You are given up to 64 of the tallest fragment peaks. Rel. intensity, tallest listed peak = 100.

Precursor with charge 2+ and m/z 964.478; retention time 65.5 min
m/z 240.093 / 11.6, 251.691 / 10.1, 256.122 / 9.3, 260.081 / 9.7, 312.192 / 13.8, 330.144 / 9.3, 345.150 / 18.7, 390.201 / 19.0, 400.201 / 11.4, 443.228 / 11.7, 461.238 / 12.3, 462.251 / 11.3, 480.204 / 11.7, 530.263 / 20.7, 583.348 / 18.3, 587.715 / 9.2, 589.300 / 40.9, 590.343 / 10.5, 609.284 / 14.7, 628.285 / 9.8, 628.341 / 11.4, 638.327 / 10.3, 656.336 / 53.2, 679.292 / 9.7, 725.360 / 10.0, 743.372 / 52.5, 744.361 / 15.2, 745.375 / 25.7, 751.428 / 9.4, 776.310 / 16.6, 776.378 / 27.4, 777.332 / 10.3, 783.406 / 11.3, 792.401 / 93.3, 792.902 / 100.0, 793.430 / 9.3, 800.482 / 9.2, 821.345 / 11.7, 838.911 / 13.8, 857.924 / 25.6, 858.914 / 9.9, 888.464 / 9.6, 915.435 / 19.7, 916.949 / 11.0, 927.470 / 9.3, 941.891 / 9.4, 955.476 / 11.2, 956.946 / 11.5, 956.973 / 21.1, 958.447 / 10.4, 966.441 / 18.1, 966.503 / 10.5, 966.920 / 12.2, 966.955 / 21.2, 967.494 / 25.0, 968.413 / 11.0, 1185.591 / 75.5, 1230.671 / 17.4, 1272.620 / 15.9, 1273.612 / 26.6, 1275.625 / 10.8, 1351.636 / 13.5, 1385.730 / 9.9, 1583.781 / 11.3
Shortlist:
* VNMPTLSPAELWQATNR (0.99)
PTMs: none
Molecular formula: C84H134N24O26S
Calculated mass: 1926.9622 Da
Matched intensity: 51%
Bond coverage: 9 of 16
Residues whose order the peaks leave open: V1-N2, P4-T5, P8-E10, L11-W12, T15-R17
Assigned peaks:
y14²⁺ 13C: 792.902
y14²⁺: 792.401
y10: 1185.591
b6: 656.336
b7: 743.372
y5: 589.300
y15²⁺: 857.924
y3: 390.201
b3: 345.150
y11: 1272.620
y4: 461.238
y4-H2O: 443.228
a6: 628.341
y14-H2O²⁺: 783.406
y14: 1583.781
prec-H2O²⁺: 955.476
b6-H2O: 638.327
b7-H2O: 725.360
y12: 1385.730
y7: 888.464
internal-MPT: 330.144

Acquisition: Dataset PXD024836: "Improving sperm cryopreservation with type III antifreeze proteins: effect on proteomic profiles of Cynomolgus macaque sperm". The sample: organism: Macaca fascicularis; material: sperm. The proteins had been digested by trypsin. The mass spectrometer was timsTOF Pro.